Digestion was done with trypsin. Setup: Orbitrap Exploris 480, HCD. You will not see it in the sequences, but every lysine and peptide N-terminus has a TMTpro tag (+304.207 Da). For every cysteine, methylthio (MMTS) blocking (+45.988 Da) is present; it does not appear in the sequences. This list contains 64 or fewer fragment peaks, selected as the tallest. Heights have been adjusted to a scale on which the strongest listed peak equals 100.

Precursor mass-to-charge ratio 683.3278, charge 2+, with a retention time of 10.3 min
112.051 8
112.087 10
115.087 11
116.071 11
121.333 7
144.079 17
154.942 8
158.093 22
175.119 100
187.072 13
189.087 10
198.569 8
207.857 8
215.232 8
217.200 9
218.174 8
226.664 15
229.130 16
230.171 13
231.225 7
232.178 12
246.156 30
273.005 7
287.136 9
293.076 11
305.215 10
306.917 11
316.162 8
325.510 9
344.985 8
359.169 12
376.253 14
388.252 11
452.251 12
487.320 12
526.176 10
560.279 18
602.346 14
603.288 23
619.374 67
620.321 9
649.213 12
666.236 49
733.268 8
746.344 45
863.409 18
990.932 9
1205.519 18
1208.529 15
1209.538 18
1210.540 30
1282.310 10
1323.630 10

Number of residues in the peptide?
11 residues.

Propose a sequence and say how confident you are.
AEDGEGAGEAR
P(correct): 0.99

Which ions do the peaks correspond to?
Imm-R-NH3	112.087
y1-NH3	158.093
y1	175.119
y2-NH3	229.130
y2	246.156
whole tag	305.215
b1	376.253
y6	560.279
b3	620.321
y8	746.344
b6	863.409

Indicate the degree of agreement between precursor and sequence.
We calculate m/z 683.3319, so the error is -6.0 ppm.

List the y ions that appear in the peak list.
y1, y2, y6 and y8.

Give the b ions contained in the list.
b1, b3 and b6.